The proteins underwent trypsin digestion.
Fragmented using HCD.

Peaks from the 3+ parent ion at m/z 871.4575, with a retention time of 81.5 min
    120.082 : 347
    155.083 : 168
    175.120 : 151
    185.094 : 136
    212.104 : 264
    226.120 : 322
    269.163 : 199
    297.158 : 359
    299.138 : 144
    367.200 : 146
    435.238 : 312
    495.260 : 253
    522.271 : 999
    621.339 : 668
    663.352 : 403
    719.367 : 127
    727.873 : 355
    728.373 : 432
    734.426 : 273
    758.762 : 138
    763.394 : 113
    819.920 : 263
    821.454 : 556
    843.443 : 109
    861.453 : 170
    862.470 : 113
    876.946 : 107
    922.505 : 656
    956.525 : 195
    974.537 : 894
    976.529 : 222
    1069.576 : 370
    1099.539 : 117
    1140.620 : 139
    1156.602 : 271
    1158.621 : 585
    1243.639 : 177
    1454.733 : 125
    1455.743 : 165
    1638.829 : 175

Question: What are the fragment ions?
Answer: 175.120 y1+ +R, 435.238 y3+ +PY, 522.271 y4+ +S, 621.339 y5+ +V, 734.426 y6+ +L, 821.454 y7+ +S, 922.505 y8+ +T, 1069.576 y9+ +F, 1156.602 y10+ +S, 1243.639 y11+ +S, 1454.733 y13+ +PN, 727.873 y13++, 1638.829 y15+ +PS, 819.920 y15++, 155.083 b2+ +GP, 226.120 b3+ +A, 297.158 b4+ +A, 495.260 b6+ +PT, 663.352 b8+ +PA, 861.453 b10+ +PT, 974.537 b11+ +L, 1158.621 b13+ +PS, 843.443 b10-H2O+, 956.525 b11-H2O+, 1140.620 b13-H2O+, 269.163 a4+, 185.094 int(PS), 212.104 int(PN), 299.138 int(SPN), 367.200 int(APTP), 120.082 imm(F), 728.373 y13++ M+1, 1455.743 y13+ M+1

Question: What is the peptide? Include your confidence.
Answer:
* GPAAPTPAPTLPSPNSSFTSLVSPYR - secure

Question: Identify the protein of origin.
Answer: Hematopoietically-expressed homeobox protein HHEX (HHEX, Q03014), residues 41 to 66.

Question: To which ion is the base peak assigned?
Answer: The m/z 522.271 peak is y4+, meaning the last 4 residues (SPYR), charge 1+.

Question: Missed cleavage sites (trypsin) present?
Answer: Zero.